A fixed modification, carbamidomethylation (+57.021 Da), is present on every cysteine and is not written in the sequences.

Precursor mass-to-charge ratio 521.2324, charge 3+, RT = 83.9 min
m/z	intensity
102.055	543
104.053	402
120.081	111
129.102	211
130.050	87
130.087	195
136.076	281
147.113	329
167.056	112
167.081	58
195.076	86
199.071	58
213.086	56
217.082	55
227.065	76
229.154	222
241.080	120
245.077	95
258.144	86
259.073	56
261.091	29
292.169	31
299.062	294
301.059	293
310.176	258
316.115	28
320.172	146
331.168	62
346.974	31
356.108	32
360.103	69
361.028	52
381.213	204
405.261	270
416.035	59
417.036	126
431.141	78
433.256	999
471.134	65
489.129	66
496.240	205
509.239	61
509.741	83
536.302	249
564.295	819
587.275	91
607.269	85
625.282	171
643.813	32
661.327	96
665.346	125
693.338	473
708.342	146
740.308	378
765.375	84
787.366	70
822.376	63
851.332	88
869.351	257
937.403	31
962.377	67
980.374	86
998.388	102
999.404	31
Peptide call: RYLMEEDEDAYK - 0.99
Modifications: none
Theoretical neutral mass: 1560.6766 Da
Matched intensity: 71%
Bonds covered: 10 of 11
From protein: Large ribosomal subunit protein uL18 (RPL5, P46777)
Position in protein: 209-220
Observed mass: 1560.675 Da
Order taken from the database: R1-Y2
Marked peaks: immonium E at 102.055 | immonium M at 104.053 | y1-H2O at 129.102 | y1-NH3 at 130.087 | immonium Y at 136.076 | y1 at 147.113 | internal-ED-CO at 217.082 | internal-ED-H2O at 227.065 | internal-ED at 245.077 | internal-ME at 261.091 | y2 at 310.176 | internal-EDA at 316.115 | b2 at 320.172 | internal-DED at 360.103 | y3 at 381.213 | a3 at 405.261 | internal-DEDA at 431.141 | b3 at 433.256 | y4 at 496.240 | a4 at 536.302 | b4 at 564.295 | y5-H2O at 607.269 | y5 at 625.282 | a5 at 665.346 | b5 at 693.338 | y6 at 740.308 | b6 at 822.376 | y7 at 869.351 | b7 at 937.403 | y8-H2O at 980.374 | y8 at 998.388

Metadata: The origin of the sample is Homo sapiens. Conditions of this sample: material: colorectal tissue, microdissected cells (FFPE); clinical group: cancer. Precursors were fragmented using HCD.